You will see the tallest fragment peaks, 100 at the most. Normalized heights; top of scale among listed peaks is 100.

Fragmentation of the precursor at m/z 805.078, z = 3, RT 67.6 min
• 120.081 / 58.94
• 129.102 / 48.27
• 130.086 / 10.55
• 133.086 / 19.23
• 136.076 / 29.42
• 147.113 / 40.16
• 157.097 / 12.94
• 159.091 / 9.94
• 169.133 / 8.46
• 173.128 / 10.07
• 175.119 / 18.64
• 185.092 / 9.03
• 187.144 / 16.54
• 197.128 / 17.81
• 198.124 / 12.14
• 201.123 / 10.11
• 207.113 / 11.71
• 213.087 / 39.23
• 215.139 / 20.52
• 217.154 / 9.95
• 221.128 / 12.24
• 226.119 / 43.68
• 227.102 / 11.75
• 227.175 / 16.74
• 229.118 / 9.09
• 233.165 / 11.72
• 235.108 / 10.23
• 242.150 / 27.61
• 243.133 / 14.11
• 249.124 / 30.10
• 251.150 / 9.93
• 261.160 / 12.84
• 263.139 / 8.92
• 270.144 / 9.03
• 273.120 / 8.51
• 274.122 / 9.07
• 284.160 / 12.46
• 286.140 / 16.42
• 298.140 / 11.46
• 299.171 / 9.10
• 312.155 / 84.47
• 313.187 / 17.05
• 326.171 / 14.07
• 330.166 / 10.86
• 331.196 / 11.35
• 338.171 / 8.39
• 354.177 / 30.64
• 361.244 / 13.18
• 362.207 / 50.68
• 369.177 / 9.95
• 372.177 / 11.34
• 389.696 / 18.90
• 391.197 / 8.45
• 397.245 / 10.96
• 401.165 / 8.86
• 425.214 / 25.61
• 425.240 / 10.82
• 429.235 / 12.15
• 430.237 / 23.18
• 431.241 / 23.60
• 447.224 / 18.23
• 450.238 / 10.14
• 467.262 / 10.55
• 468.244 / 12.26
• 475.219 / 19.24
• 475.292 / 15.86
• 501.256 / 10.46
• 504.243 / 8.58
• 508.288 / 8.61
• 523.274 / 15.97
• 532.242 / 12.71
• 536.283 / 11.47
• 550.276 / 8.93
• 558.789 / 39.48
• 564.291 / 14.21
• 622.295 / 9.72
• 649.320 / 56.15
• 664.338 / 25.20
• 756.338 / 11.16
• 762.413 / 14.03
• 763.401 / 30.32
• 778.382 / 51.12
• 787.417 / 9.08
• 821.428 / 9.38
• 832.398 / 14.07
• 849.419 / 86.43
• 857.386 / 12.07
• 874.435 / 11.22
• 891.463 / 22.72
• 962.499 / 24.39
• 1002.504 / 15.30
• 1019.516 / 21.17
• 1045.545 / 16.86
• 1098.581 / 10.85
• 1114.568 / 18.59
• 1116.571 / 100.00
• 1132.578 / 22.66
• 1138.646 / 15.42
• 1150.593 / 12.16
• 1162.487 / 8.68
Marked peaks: 120.081 imm(F), 129.102 a1+, 130.086 y1-NH3+, 147.113 y1+, 157.097 b1+, 187.144 int LT-CO, 197.128 int LT-H2O, 198.124 int PQ-CO, 207.113 int SF-CO, 215.139 int LT, 226.119 int PQ, 235.108 int SF, 242.150 int QL, 243.133 int EL, 251.150 int LH, 274.122 int LC(cam), 286.140 b2+, 299.171 int NAL, 354.177 int PQQ, 361.244 y3+, 389.696 b6++, 425.214 b7++, 467.262 int PQQL, 501.256 y8-H2O++, 508.288 a4+, 523.274 b9-H2O++, 536.283 b4+, 550.276 y9-NH3++, 558.789 y9++, 664.338 b5+, 756.338 int PQQLC(cam)E, 763.401 y6+, 778.382 b6+, 821.428 a7+, 832.398 b7-NH3+, 849.419 b7+, 874.435 y7-NH3+, 891.463 y7+, 962.499 b8+, 1019.516 y8+, 1045.545 b9-H2O+, 1116.571 y9+, 1132.578 b10-H2O+, 1150.593 b10+
Candidate peptides:
- (carb)-LELHQNALTSFPQQLC(cam)ETLK (99%)
Modifications: carbamylation on the N-terminus and carbamidomethylation on C16; Molecular formula: C105H169N29O34S; Bond coverage: 14 of 19; Source protein: Leucine-rich repeat serine/threonine-protein kinase 2 (LRRK2, Q5S007); Organism: Homo sapiens; Measured neutral mass: 2412.212 Da

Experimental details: Taxonomy: Homo sapiens. The digest was prepared with trypsin. Precursors were fragmented using HCD.